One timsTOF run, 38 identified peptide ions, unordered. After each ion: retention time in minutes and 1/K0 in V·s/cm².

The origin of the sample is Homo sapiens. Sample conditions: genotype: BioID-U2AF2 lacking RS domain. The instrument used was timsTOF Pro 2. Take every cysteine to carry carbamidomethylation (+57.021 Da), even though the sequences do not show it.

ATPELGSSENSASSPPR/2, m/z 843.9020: 38.7 min, 1/K0 1.072
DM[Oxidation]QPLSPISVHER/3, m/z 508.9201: 49.9 min, 1/K0 0.862
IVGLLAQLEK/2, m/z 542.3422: 75.1 min, 1/K0 0.889
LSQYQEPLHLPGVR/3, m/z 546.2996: 62.6 min, 1/K0 0.922
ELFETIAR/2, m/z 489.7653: 59.7 min, 1/K0 0.867
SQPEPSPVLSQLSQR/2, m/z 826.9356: 60.7 min, 1/K0 1.091
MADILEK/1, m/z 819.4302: 61.8 min, 1/K0 1.181
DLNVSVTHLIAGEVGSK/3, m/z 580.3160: 77.5 min, 1/K0 0.881
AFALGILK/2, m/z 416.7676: 72.2 min, 1/K0 0.804
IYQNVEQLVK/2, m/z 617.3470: 58.8 min, 1/K0 0.990
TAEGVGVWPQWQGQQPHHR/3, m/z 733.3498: 55.1 min, 1/K0 0.930
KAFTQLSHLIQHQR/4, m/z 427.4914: 44.3 min, 1/K0 0.764
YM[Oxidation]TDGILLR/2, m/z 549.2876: 58.4 min, 1/K0 0.918
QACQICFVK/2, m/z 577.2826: 49.9 min, 1/K0 0.925
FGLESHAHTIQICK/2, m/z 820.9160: 48.8 min, 1/K0 1.124
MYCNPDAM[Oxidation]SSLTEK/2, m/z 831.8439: 43.8 min, 1/K0 1.072
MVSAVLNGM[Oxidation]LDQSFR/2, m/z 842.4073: 73.1 min, 1/K0 1.085
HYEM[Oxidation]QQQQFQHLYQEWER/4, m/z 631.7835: 62.5 min, 1/K0 0.918
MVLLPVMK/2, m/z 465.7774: 73.3 min, 1/K0 0.868
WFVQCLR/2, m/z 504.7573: 63.8 min, 1/K0 0.880
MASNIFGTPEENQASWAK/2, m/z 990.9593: 69.0 min, 1/K0 1.185
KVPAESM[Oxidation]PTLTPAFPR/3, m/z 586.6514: 57.9 min, 1/K0 0.892
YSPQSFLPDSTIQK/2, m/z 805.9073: 67.6 min, 1/K0 1.076
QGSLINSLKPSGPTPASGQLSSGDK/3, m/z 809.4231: 59.9 min, 1/K0 0.992
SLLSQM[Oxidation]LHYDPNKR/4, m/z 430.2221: 50.1 min, 1/K0 0.758
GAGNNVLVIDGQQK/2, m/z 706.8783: 50.1 min, 1/K0 0.999
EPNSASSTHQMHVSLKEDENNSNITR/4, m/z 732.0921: 38.8 min, 1/K0 1.005
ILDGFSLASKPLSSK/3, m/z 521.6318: 68.2 min, 1/K0 0.882
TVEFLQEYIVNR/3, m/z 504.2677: 78.9 min, 1/K0 0.831
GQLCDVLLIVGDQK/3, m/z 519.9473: 84.1 min, 1/K0 0.840
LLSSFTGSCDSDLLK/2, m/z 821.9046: 72.6 min, 1/K0 1.102
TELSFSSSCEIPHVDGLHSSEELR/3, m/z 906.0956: 69.1 min, 1/K0 1.065
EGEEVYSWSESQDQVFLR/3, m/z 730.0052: 79.2 min, 1/K0 0.962
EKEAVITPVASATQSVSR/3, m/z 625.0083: 52.4 min, 1/K0 0.884
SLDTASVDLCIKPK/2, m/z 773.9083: 58.9 min, 1/K0 1.147
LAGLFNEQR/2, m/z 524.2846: 55.1 min, 1/K0 0.891
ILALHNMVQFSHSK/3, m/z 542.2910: 56.7 min, 1/K0 0.844
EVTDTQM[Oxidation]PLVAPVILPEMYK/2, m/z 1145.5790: 91.2 min, 1/K0 1.257